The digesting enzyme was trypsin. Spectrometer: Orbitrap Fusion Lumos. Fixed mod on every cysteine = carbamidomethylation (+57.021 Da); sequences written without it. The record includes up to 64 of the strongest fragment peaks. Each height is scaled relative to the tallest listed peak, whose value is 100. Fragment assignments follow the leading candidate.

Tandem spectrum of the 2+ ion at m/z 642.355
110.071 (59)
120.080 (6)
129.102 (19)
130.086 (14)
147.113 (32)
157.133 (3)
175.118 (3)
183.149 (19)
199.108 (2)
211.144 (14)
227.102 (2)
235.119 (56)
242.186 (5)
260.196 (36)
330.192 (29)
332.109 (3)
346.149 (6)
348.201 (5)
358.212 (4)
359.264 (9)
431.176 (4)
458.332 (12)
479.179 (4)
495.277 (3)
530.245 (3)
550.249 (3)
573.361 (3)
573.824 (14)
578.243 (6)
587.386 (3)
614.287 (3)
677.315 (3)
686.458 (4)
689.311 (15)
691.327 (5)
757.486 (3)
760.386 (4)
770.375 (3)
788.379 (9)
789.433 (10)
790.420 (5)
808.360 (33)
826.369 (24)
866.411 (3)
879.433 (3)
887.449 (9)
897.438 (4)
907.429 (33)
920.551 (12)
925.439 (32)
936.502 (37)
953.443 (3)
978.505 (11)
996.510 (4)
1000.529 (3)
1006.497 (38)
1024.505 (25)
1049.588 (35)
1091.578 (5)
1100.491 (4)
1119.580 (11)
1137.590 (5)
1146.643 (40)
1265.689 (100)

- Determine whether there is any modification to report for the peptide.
  None to report.

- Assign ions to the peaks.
  y(1) +K 147.11; y(2) +L 260.20; y(3) +V 359.26; y(4) +V 458.33; y(5) +D 573.36; y(7) +SE 789.43; y(8) +F 936.50; y(9) +L 1049.59; y(10) +P 1146.64; y(10)^2+ 573.82; b(2) +HP 235.12; b(3) +L 348.20; b(7) 826.37; b(8) +V 925.44; b(9) +V 1024.51; b(10) +L 1137.59; y(1)-18 129.10; y(1)-17 130.09; y(2)-18 242.19; b(3)-18 330.19; b(7)-18 808.36; b(8)-18 907.43; b(9)-18 1006.50; b(10)-18 1119.58; a(8) 897.44; a(9) 996.51; PL-28 internal 183.15; PL internal 211.14; SED internal 332.11; PLF internal 358.21; SEDV internal 431.18; FSED internal 479.18; PLFSED internal 689.31; imm. H 110.07; imm. F 120.08

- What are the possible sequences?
  1) HPLFSEDVVLK	0.99

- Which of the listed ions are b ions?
  b2, b3, b7, b8, b9 and b10.

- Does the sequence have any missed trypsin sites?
  Missed cleavages: none.

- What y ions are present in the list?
  y1, y2, y3, y4, y5, y7, y8, y9 and y10.

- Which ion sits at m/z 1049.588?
  For m/z 1049.588, the assignment is y(9): the last 9 residues (LFSEDVVLK), charge 1+.